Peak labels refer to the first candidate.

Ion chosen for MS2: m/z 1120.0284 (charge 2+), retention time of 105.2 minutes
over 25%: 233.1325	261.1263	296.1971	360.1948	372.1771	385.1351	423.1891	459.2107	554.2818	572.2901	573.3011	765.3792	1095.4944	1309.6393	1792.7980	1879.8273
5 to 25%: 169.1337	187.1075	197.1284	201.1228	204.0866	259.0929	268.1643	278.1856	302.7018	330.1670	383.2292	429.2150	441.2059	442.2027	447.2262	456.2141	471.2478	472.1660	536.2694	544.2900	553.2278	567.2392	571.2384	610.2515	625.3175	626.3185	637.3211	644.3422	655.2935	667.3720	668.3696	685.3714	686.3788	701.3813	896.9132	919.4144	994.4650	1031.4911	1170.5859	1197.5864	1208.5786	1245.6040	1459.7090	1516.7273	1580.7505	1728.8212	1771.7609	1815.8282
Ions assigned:
VS internal	187.1075
b2-CH4SO	197.1284
VT internal	201.1228
a2	233.1325
b2	261.1263
b3-CH4SO	296.1971
b3	360.1948
b4-CH4SO	383.2292
PDGD internal	385.1351
y3	423.1891
b4-H2O	429.2150
b4	447.2262
y4	536.2694
y5	637.3211
y7-CH4SO	701.3813
y7	765.3792
y17²⁺	896.9132
y9	994.4650
y10-CH4SO	1031.4911
y10	1095.4944
y11	1208.5786
b12	1245.6040
y12	1309.6393
y15	1580.7505
y17-CH4SO	1728.8212
y17	1792.7980
y18	1879.8273
Potential peptides:
1) M[Oxidation]LVSPDGDVTITNDGATIM[Oxidation]EK 99%
Calculated monoisotopic mass: 2238.0396 Da | Precursor error: +1.2 ppm | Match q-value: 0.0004 | From protein: T-complex protein 1 subunit epsilon (cct-5, P47209) | Location: 61-81 | Taxon: Caenorhabditis elegans | Neutral mass: 2238.042 Da | Residues whose order the peaks leave open: M1-L2, P5-D6, G7-V9, N13-D14, G15-A16, M19-K21

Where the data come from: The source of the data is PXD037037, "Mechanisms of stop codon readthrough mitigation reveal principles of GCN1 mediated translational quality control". Species listed for the study: Caenorhabditis elegans and Homo sapiens. Proteolysis: trypsin. Spectra were recorded on Q Exactive HF using HCD fragmentation.